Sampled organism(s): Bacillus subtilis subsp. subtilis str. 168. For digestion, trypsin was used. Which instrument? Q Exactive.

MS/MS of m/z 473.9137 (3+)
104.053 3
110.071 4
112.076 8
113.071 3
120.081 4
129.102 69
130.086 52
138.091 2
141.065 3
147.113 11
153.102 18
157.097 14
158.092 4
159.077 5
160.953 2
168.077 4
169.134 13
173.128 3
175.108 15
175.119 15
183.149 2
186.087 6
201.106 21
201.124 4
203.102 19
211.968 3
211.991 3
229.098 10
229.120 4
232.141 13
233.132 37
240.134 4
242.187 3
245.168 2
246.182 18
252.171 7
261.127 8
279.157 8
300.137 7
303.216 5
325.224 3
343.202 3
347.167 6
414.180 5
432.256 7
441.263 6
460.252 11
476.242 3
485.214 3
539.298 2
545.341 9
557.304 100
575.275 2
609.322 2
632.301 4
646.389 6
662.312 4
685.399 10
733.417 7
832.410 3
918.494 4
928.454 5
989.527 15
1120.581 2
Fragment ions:
y1: 147.11
y2: 303.22
y3: 432.26
y4: 545.34
y5: 646.39
y6: 733.42
y8: 918.49
y9: 989.53
y10: 1120.58
y11^2: 609.32
b2: 203.10
y1-H2O: 129.10
y1-NH3: 130.09
a2: 175.11
int. PMA: 300.14
int. PMAN: 414.18
M immonium: 104.05
Call: TTPMANASTIERK (secure)
Modifications: none | Chemical formula: C58H102N18O21S | Monoisotopic mass: 1418.7188 Da | Precursor error: +0.4 ppm | Matched intensity: 36% | Taxon: Bacillus subtilis | Measured neutral mass: 1418.719 Da